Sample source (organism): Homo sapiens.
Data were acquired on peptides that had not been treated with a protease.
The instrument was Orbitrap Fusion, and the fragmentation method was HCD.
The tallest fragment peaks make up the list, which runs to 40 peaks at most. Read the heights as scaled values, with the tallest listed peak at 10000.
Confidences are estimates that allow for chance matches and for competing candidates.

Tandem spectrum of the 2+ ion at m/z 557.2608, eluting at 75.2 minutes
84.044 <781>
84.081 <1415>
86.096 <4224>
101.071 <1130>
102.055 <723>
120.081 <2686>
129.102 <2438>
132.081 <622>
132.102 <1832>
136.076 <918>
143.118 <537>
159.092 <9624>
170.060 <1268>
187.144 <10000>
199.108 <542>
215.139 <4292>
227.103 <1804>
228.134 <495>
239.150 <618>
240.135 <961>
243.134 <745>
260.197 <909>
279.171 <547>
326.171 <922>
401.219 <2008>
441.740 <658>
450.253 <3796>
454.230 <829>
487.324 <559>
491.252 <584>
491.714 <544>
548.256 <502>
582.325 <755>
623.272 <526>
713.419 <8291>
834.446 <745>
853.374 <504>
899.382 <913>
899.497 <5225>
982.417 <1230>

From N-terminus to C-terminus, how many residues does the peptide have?
The peptide has 9 residues.

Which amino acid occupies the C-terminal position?
Residue: leucine or isoleucine (L/I).

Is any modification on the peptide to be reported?
Yes, oxidation on M7.

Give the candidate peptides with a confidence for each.
TLFETNM[Oxidation]EI [0.99]

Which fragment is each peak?
m/z 84.044: immonium E-H2O
m/z 86.096: immonium L/I
m/z 102.055: immonium E
m/z 120.081: immonium F
m/z 132.102: y1
m/z 187.144: a2
m/z 215.139: b2
m/z 243.134: y2-H2O
m/z 491.252: b4
m/z 548.256: precursor-H2O^2+
m/z 623.272: y5
m/z 853.374: b7
m/z 899.382: y7
m/z 982.417: b8
Probable second peptide in the scan: TLWPEVQKL [z=2] - y2 260.197, b3 401.219, y4 487.324, y6 713.419, y7 899.497